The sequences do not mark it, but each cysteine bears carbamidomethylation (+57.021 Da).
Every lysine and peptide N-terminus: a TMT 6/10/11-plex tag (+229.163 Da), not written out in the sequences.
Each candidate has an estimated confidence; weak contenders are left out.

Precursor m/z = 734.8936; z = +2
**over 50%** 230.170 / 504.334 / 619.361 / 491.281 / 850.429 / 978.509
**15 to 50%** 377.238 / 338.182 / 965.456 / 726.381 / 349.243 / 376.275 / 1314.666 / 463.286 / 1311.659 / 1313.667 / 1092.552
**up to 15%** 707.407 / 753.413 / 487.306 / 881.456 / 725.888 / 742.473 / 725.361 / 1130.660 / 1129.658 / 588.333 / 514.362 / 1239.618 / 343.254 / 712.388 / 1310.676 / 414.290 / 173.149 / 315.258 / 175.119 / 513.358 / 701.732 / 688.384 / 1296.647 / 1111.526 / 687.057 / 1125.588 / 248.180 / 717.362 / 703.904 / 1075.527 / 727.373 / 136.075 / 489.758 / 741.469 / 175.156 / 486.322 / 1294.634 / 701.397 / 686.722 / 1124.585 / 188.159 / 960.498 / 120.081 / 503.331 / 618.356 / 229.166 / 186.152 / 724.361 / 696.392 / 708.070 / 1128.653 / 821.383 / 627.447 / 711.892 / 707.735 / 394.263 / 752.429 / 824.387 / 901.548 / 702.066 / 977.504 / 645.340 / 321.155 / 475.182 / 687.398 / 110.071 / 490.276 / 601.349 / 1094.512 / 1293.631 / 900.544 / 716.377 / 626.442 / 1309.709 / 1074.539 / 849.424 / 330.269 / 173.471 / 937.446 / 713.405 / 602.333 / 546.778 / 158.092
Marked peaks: 376.28 is y(1) +K, 504.33 is y(2) +Q, 619.36 is y(3) +D, 881.46 is y(5) +FN(deam), 978.51 is y(6) +P, 489.76 is y(6) 2+, 1092.55 is y(7) +N, 546.78 is y(7) 2+, 377.24 is b(1) +F, 491.28 is b(2) +N, 588.33 is b(3) +P, 850.43 is b(5) +FN(deam), 965.46 is b(6) +D, 486.32 is y(2)-H2O, 487.31 is y(2)-NH3, 601.35 is y(3)-H2O, 602.33 is y(3)-NH3, 716.38 is y(4)-H2O, 717.36 is y(4)-NH3, 960.50 is y(6)-H2O, 1074.54 is y(7)-H2O, 1075.53 is y(7)-NH3, 349.24 is a(1), 463.29 is a(2), 725.89 is precursor-H2O 2+, 726.38 is precursor-NH3 2+, 475.18 is int(PFN(deam)D), 120.08 is imm(F), 230.17 is intact tag
Possible sequences: {"FNPFN(deam)DQK": 0.99}
Modified residues: deamidation on N5 | Chemical formula: C62[13C]8H103N13[15N]2O19 | Calculated mass: 1467.7764 Da | Share of listed intensity explained: 65% | Bonds covered: 6 of 7 | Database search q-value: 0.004 | Protein: alpha-amylase (CTHT_0020660, G0S3D9) | Location: 160-167 | Taxon: Chaetomium thermophilum

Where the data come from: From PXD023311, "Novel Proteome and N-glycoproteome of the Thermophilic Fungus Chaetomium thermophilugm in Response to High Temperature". The origin of the sample is Thermochaetoides thermophila. Experimental condition: strain: CGMCC 3.17990; material: mycelium; medium: CCM medium; time: 3 days growth; temperature: 30, 50 and 55 °C mixed in one TMT set; fraction: 3. The protease here was trypsin. Measured on Q Exactive Plus (HCD).